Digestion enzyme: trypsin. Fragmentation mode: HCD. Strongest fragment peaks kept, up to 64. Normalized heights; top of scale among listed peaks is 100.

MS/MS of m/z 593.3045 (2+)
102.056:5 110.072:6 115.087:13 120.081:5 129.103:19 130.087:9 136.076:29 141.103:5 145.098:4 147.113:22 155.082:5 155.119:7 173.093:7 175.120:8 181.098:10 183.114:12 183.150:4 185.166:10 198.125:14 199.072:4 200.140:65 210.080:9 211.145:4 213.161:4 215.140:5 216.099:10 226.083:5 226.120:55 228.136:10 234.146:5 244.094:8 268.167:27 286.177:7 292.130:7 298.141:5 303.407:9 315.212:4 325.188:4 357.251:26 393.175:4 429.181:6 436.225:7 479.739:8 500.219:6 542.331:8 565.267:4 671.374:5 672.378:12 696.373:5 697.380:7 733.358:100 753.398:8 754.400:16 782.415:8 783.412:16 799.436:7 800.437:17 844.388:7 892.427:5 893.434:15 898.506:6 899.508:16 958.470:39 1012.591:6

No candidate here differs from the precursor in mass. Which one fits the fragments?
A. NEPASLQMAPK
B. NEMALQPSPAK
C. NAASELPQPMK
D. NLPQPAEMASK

Which one? D, NLPQPAEMASK. The matched b and y ions number 2 for A, 2 for B, 1 for C and 9 for D.

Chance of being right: 99%
Fragment assignments: immonium E = 102.056; y1-H2O = 129.103; y1-NH3 = 130.087; y1 = 147.113; a2 = 200.140; b2 = 228.136; y2 = 234.146; int(PAE) = 298.141; b3 = 325.188; int(PAEM) = 429.181; y4 = 436.225; y9(2+) = 479.739; int(PAEMA) = 500.219; y5 = 565.267; y7 = 733.358; y8-NH3 = 844.388; y9 = 958.470